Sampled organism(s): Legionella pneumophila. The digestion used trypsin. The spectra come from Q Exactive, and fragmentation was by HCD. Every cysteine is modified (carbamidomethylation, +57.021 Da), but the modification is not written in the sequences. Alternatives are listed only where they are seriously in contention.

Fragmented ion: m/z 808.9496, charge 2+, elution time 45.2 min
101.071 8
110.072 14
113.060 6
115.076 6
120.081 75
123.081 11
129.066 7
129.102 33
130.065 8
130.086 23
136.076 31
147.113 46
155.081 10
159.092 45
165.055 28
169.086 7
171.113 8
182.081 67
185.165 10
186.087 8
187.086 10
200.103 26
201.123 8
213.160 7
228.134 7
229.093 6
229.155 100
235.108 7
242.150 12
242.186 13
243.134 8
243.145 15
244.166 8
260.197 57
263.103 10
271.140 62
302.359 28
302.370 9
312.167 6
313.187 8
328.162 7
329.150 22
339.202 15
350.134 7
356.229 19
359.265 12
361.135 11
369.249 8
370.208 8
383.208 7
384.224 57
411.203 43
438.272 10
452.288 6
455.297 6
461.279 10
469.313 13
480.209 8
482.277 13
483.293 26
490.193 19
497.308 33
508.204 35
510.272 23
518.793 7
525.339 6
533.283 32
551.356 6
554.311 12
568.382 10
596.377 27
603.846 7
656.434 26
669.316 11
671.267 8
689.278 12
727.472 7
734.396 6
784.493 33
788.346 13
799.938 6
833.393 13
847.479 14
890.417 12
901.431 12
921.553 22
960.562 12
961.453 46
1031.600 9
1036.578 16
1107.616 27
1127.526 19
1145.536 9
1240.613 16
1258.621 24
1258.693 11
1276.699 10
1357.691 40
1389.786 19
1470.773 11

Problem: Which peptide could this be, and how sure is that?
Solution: [Gln->pyro-Glu]-QLWVADHGAPSLVLK
Probability correct: 90%

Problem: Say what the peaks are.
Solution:
mz,ion
147.113,y1
260.197,y2
359.265,y3
656.434,y6
727.472,y7
784.493,y8
921.553,y9
461.279,y9^2+
1036.578,y10
518.793,y10^2+
1107.616,y11
554.311,y11^2+
603.846,y12^2+
411.203,b3
510.272,b4
833.393,b7
890.417,b8
961.453,b9
1145.536,b11
1258.621,b12
1357.691,b13
1470.773,b14
129.102,y1-H2O
130.086,y1-NH3
242.186,y2-H2O
1127.526,b11-H2O
1240.613,b12-H2O
383.208,a3
482.277,a4
799.938,p-H2O^2+
101.071,immonium Q
110.072,immonium H
159.092,immonium W

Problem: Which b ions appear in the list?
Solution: b3, b4, b7, b8, b9, b11, b12, b13 and b14.